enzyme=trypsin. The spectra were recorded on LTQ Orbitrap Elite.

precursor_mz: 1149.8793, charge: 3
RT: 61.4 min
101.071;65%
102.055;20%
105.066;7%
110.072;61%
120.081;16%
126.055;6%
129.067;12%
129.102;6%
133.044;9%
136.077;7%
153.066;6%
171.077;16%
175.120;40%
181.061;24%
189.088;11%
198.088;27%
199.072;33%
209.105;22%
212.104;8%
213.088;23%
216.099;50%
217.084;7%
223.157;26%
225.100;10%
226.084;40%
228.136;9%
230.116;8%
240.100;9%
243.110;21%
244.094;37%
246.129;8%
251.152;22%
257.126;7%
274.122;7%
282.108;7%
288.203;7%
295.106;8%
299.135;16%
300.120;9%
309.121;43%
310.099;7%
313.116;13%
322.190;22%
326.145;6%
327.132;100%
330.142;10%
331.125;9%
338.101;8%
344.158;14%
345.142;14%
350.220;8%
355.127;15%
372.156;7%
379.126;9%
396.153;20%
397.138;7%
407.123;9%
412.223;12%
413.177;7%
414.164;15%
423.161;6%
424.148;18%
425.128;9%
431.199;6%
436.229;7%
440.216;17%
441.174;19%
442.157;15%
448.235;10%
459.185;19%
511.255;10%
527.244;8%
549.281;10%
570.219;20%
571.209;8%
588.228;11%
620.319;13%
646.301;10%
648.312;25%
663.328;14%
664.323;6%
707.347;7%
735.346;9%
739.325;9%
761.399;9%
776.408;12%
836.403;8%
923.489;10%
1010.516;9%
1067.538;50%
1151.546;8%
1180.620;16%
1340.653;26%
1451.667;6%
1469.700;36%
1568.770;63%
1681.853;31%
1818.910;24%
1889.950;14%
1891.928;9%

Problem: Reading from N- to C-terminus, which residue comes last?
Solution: The residue is arginine (R).

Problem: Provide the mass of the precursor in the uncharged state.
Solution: 3446.616 Da; that is (m/z − 1.00728) times 3.

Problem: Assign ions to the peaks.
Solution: {"175.12": "y1", "288.20": "y2", "448.24": "y3", "549.28": "y4", "663.33": "y5", "776.41": "y6", "923.49": "y7", "1010.52": "y8", "1067.54": "y9", "1180.62": "y10", "1340.65": "y11", "1469.70": "y12", "735.35": "y12++", "1568.77": "y13", "1681.85": "y14", "1818.91": "y15", "1889.95": "y16", "217.08": "b2", "345.14": "b3", "459.19": "b4", "588.23": "b5", "646.30": "y5-NH3", "1451.67": "y12-H2O", "199.07": "b2-H2O", "327.13": "b3-H2O", "441.17": "b4-H2O", "442.16": "b4-NH3", "570.22": "b5-H2O", "571.21": "b5-NH3", "102.06": "a1", "189.09": "a2", "198.09": "int SQ-H2O", "209.11": "int AH", "212.10": "int QT-H2O", "213.09": "int PD", "216.10": "int SQ", "223.16": "int HI-CO", "226.08": "int NE-H2O", "228.14": "int NL", "230.12": "int QT", "243.11": "int QN", "244.09": "int NE", "246.13": "int C(cam)I-CO", "251.15": "int HI", "257.13": "int QQ", "274.12": "int C(cam)I", "282.11": "int SPD-H2O", "300.12": "int SPD", "313.12": "int NES-H2O", "322.19": "int LAH", "330.14": "int SQN", "331.13": "int NES", "344.16": "int SQQ", "350.22": "int HIV", "372.16": "int QNE", "414.16": "int SPDN", "436.23": "int NLAH", "440.22": "int PDNL", "511.26": "int PDNLA", "648.31": "int PDNLAH", "101.07": "immonium Q", "110.07": "immonium H", "120.08": "immonium F", "133.04": "immonium C(cam)"}

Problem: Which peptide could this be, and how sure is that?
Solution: ESQNESQQTSPDNLAHIVEC(cam)IGSFLNTC(cam)IR
P(correct): 0.99

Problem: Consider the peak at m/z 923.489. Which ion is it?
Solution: The peak at m/z 923.489 belongs to y7, i.e. the last 7 residues (FLNTCIR), charge 1+.